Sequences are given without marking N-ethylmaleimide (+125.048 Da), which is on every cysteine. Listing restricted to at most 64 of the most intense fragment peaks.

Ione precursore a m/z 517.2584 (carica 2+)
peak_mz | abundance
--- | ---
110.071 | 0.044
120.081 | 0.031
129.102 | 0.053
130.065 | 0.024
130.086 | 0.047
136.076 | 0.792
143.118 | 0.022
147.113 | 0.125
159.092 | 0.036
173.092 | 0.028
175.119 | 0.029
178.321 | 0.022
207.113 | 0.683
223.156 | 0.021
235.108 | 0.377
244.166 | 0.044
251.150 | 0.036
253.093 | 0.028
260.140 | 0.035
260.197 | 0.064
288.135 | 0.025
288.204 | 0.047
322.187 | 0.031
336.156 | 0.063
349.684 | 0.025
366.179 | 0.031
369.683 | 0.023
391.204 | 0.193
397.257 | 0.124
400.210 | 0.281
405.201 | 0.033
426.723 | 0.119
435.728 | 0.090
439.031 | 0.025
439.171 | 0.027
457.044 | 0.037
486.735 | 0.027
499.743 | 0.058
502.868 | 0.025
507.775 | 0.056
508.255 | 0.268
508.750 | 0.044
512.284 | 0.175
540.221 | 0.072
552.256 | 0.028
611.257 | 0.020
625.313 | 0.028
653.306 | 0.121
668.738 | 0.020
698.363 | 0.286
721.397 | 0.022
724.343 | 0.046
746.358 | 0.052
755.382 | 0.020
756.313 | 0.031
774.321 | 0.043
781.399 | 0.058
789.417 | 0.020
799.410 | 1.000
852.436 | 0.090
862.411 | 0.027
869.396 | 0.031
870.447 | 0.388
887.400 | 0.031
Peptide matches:
* YATWDHIK - high, 99%
PTMs: none
Elemental formula: C49H68N12O13
Monoisotopic mass: 1032.5029 Da
Mass error: -0.6 ppm
Explained intensity: 87%
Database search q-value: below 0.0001
Neutral mass: 1032.502 Da
Residues whose order the peaks leave open: none
Ions assigned: 110.071 imm. H | 129.102 y1-H2O | 130.086 y1-NH3 | 136.076 imm. Y | 147.113 y1 | 159.092 imm. W | 173.092 int(AT) | 207.113 a2 | 223.156 int(HI-CO) | 235.108 b2 | 251.150 int(HI) | 253.093 int(DH) | 260.140 int(TW-CO) | 260.197 y2 | 288.135 int(TW) | 336.156 b3 | 349.684 y5^2+ | 366.179 int(DHI) | 391.204 y6-H2O^2+ | 397.257 y3 | 400.210 y6^2+ | 426.723 y7-H2O^2+ | 435.728 y7^2+ | 439.171 int(WDH) | 508.255 parent-H2O^2+ | 508.750 parent-NH3^2+ | 512.284 y4 | 540.221 int(TWDH) | 552.256 int(WDHI) | 698.363 y5 | 756.313 b6-H2O | 774.321 b6 | 781.399 y6-H2O | 799.410 y6 | 852.436 y7-H2O | 869.396 b7-H2O | 870.447 y7 | 887.400 b7

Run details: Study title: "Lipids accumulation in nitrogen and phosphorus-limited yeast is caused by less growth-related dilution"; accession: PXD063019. The study covers Yarrowia lipolytica and Rhodotorula toruloides. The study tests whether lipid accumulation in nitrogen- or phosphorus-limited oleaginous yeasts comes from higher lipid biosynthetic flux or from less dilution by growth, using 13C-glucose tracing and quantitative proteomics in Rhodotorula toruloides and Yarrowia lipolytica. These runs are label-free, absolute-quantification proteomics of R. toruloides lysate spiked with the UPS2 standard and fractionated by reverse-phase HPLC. The sample: strain: IFO0880; material: cells; method: label-free data-dependent acquisition, Orbitrap Fusion Lumos. Protein cleavage by trypsin. Fragmented using HCD.